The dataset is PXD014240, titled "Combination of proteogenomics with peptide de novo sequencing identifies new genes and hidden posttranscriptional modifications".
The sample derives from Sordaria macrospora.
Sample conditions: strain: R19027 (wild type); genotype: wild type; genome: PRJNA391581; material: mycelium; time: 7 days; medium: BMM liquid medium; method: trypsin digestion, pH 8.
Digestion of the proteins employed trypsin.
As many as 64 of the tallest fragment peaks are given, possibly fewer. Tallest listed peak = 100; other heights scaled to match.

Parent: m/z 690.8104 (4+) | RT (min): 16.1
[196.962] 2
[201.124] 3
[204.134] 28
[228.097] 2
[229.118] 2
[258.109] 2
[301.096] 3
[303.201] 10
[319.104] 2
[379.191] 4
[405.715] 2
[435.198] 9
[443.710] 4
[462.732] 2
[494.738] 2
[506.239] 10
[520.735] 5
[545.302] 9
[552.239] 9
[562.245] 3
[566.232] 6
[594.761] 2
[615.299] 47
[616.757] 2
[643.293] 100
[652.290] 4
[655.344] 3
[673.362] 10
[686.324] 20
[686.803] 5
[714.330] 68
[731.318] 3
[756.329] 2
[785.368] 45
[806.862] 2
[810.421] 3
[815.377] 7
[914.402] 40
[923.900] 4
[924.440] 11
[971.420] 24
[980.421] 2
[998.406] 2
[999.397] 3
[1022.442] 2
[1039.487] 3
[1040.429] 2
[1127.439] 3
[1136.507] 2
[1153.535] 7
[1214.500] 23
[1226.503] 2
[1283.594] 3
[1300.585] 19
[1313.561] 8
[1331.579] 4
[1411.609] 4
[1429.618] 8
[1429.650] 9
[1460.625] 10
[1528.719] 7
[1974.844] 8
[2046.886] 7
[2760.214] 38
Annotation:
  204.134 y2 +GK
  303.201 y3 +V
  545.302 y5 +NQ
  673.362 y6 +Q
  810.421 y7 +H
  405.715 y7(2+)
  462.732 y8(2+) +N
  1039.487 y9 +D
  1153.535 y10 +N
  1300.585 y11 +F
  1429.650 y12 +E
  1528.719 y13 +V
  815.377 y14(2+) +T
  923.900 y16(2+) +GC[Carbamidomethyl]
  2046.886 y18 +AE
  435.198 b3 +YRD
  506.239 b4 +A
  643.293 b5 +H
  714.330 b6 +A
  785.368 b7 +A
  914.402 b8 +E
  971.420 b9 +G
  566.232 b10(2+) +C[Carbamidomethyl]
  616.757 b11(2+) +T
  1331.579 b12 +V
  1460.625 b13 +E
  1136.507 y10-NH3
  1283.594 y11-NH3
  1411.609 y12-H2O
  806.862 y14-NH3(2+)
  1214.500 b11-H2O
  1313.561 b12-H2O
  615.299 a5
  2760.214 p
  201.124 TV internal
  229.118 VE internal
  258.109 AEG internal
  301.096 GC[Carbamidomethyl]T-H2O internal
  319.104 GC[Carbamidomethyl]T internal
Match: YRDAHAAEGC[Carbamidomethyl]TVEFNDNHQNQVGK
Certainty: 98%
Chemical formula: C114H170N38O41S | Calculated mass: 2759.2106 Da | Matched intensity: 84% | Bonds covered: 19 of 23 | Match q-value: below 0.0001 | Organism: Sordaria macrospora | Order not fixed by the main ion series: Y1-D3, N20-Q21, G23-K24